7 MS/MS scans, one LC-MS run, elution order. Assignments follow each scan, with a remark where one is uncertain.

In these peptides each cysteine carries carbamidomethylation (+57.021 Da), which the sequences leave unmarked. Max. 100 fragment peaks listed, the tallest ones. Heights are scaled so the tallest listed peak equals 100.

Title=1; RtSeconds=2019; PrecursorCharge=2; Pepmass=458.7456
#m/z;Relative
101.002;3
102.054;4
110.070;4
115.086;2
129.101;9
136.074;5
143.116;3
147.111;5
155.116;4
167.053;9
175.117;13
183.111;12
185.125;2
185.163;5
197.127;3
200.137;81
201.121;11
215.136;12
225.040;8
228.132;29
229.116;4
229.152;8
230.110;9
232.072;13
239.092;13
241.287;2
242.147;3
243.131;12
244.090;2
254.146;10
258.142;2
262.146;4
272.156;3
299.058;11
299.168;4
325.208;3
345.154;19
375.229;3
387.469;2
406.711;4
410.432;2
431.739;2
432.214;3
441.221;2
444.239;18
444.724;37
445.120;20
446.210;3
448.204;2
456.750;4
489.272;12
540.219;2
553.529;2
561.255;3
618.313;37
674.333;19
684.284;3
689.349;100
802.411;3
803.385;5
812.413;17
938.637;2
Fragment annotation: {"y6": 689.349, "a2": 200.137, "y5": 618.313, "b2": 228.132, "y1": 175.117, "int IS-H2O": 183.111, "y4": 489.272, "int IS": 201.121, "imm(E)": 102.054, "b3": 299.168, "y2": 262.146, "y3": 375.229, "int LA": 185.125, "int EN": 244.090}
Top candidate: NLAENISR (0.90)

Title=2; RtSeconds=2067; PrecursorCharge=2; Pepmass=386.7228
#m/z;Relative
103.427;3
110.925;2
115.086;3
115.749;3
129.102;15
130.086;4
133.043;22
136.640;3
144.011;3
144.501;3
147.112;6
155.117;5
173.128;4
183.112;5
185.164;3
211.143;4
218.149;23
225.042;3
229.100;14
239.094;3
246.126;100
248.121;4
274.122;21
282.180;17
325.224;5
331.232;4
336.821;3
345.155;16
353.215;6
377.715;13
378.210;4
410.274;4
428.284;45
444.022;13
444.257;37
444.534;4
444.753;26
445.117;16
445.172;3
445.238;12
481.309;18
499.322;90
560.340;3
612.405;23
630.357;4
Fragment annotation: {"a3": 246.126, "y5": 499.322, "y4": 428.284, "b3": 274.122, "int PAL": 282.180, "b4": 345.155, "y1-H2O": 129.102, "p-H2O++": 377.715, "y1": 147.112, "int APAL": 353.215, "y3": 331.232, "y4-H2O": 410.274, "p-NH3++": 378.210, "y1-NH3": 130.086}
Top candidate: MAAAPALK (0.30) or SAWPLAK (0.25)
More than one sequence is compatible with the scan.

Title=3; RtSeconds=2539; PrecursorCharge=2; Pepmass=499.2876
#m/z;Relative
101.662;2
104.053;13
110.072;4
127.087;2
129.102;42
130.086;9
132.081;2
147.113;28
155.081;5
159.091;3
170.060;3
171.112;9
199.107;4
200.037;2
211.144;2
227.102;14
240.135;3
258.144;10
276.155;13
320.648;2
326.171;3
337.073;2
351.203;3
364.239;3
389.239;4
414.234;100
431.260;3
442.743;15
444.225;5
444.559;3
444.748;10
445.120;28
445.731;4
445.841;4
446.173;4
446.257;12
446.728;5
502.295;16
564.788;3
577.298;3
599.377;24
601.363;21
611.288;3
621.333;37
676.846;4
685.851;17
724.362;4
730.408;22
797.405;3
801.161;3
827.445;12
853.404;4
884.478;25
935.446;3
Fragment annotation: none made
Top candidate: no reliable match

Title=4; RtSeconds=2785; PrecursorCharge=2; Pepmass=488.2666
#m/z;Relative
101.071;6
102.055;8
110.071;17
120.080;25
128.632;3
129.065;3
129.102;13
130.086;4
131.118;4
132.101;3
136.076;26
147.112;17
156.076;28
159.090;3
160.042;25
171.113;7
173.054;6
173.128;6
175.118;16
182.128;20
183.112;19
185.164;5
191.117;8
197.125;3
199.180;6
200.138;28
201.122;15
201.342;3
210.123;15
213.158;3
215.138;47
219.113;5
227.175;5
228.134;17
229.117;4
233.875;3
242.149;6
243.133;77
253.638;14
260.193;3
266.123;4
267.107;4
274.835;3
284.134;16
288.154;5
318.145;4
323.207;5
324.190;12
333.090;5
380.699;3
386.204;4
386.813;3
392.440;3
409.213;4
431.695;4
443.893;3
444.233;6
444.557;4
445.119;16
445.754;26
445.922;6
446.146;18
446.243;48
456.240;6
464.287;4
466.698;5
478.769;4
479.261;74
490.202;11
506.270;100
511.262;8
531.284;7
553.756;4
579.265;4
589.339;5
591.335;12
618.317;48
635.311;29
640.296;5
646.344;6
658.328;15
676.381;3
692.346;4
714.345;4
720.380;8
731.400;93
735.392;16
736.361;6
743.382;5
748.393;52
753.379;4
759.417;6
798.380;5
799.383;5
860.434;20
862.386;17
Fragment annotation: {"y4": 506.270, "p-H2O++": 479.261, "y6": 748.393, "y5": 635.311, "a2": 200.138, "imm(F)": 120.080, "b2": 228.134, "y1": 175.118, "b2-H2O": 210.123, "y4++": 253.638, "b3-NH3": 324.190, "imm(E)": 102.055, "a1": 101.071, "b3-H2O": 323.207, "y3": 409.213}
Top candidate: QVLEPSFR (0.80)

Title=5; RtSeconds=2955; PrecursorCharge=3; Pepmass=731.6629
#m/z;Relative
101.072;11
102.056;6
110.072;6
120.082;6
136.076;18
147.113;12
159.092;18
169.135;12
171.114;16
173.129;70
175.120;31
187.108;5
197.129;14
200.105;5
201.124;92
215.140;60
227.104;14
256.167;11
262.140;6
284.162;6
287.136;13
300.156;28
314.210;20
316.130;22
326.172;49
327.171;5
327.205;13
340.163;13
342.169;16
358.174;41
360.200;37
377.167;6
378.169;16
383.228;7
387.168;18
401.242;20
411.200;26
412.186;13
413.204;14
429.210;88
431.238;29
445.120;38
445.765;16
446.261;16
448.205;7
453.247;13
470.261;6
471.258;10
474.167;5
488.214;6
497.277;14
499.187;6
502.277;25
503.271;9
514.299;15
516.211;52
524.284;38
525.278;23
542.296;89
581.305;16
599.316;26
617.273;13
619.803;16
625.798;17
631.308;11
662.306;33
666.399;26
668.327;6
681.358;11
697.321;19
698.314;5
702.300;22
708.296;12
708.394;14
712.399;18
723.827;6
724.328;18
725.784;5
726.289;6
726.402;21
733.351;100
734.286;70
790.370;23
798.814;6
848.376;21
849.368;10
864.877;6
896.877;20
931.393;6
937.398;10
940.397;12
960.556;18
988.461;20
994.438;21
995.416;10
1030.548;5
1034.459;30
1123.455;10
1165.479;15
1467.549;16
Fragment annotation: {"b2": 201.124, "y13++": 734.286, "a2": 173.129, "int PVE": 326.172, "y3": 360.200, "y6": 662.306, "y1": 175.120, "y4": 431.238, "y5": 502.277, "y7": 790.370, "y13-CH4SO++": 702.300, "y9": 994.438, "b7": 726.402, "y16++": 896.877, "b4": 401.242, "b3": 314.210, "y7-NH3++": 387.168, "int SPVE": 413.204, "b7-H2O": 708.394, "y17++": 940.397, "imm(Q)": 101.072, "y8": 937.398, "y10": 1123.455, "b4-H2O": 383.228, "y16-CH4SO++": 864.877, "y14++": 798.814, "y13-NH3++ isotope": 726.289, "y17-H2O++": 931.393, "imm(E)": 102.056, "int SPV": 284.162, "y13-NH3++": 725.784, "int AAG": 200.105, "int EPSC": 474.167}
Top candidate: TVLSPVEPSCEGM(ox)QCAAGQR (0.99)

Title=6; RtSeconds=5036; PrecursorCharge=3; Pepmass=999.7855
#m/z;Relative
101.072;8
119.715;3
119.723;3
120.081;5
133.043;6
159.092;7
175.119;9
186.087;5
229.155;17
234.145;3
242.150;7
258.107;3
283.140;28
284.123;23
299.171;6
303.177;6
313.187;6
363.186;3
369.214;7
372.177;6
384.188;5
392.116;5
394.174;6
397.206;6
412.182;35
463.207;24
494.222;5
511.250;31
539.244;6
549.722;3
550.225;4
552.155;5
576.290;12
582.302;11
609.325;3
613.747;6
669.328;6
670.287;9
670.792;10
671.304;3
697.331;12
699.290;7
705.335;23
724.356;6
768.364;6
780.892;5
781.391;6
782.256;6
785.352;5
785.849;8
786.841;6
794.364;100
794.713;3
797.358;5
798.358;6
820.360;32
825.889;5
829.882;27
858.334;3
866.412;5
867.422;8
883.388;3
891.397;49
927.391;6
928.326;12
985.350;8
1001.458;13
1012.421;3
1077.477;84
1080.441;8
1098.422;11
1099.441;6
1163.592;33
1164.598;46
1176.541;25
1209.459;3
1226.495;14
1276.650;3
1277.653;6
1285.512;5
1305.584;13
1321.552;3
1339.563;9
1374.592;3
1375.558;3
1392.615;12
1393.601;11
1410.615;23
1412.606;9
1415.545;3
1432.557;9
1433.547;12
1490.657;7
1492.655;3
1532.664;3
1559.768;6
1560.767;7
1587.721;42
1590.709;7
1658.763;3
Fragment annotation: none made
Top candidate: unidentified

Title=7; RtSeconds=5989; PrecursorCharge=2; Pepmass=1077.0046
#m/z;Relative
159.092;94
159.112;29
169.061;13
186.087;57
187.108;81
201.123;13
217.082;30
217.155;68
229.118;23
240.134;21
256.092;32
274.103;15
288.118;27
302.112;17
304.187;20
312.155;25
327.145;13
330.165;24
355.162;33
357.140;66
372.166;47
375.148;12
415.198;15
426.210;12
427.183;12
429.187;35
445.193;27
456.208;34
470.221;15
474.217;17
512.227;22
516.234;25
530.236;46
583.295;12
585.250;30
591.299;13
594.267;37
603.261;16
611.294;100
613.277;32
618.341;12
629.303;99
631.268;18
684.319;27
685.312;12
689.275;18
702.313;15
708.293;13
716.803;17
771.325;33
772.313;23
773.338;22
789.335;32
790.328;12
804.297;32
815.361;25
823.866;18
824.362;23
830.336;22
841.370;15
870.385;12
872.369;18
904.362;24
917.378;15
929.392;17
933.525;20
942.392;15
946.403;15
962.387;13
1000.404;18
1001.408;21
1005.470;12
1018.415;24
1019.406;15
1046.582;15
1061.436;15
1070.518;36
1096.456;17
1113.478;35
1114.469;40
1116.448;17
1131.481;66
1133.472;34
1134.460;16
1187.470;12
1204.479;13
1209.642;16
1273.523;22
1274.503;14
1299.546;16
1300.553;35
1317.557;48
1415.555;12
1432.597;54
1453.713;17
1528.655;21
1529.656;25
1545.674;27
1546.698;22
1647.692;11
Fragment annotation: none made
Top candidate: unidentified

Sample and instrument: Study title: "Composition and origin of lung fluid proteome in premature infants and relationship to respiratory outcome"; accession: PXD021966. The sample was sourced from Homo sapiens. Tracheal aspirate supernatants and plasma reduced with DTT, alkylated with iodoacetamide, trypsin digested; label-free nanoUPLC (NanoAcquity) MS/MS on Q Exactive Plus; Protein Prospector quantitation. Experimental condition: material: tracheal aspirate; clinical group: intubated premature infant with lung injury. Cleaved with trypsin. Fragmentation: HCD.